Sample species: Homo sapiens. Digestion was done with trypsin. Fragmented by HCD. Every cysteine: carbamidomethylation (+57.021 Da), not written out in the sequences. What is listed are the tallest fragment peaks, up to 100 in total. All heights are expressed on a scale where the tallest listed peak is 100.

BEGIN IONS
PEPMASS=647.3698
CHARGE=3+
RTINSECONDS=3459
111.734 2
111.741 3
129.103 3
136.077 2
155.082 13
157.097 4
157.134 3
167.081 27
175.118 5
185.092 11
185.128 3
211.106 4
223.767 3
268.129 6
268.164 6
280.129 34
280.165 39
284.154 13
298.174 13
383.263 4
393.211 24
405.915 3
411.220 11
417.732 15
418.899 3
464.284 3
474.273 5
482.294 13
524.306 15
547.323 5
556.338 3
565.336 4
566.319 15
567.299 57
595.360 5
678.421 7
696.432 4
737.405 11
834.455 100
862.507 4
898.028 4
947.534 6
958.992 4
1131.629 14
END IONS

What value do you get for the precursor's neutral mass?
Evaluating 3 × (m/z − 1.00728) gives 1939.088 Da.

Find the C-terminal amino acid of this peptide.
Arginine (R).

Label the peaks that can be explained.
834.455 (y(8)), 567.299 (y(5)), 280.165 (PSL-H2O internal), 280.129 (b(3)-H2O), 167.081 (PS-H2O internal), 393.211 (b(4)-H2O), 566.319 (y(11)²⁺), 524.306 (b(5)), 417.732 (y(8)²⁺), 1131.629 (y(11)), 155.082 (PG internal), 284.154 (y(5)²⁺), 298.174 (PSL internal), 482.294 (PSLLA internal), 411.220 (b(4)), 185.092 (PS internal), 737.405 (y(7)), 947.534 (y(9)), 268.164 (LPG internal), 175.118 (y(1)), 474.273 (y(9)²⁺), 565.336 (PSLPGL internal), 157.097 (PS-CO internal), 211.106 (b(2)), 157.134 (LA-CO internal), 185.128 (LA internal)

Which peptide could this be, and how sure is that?
[Acetyl]-APSLLALTPSLPGLPASHR, probability 99%

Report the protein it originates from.
Ventral anterior homeobox 2 (VAX2, Q9UIW0), residues 197 to 215.

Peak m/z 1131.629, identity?
The peak at m/z 1131.629 is the ion y(11), which here means the last 11 residues (PSLPGLPASHR), charge 1+.

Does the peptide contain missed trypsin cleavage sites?
No site was missed.

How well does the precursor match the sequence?
The theoretical m/z is 647.3703, which gives an error of -0.8 ppm.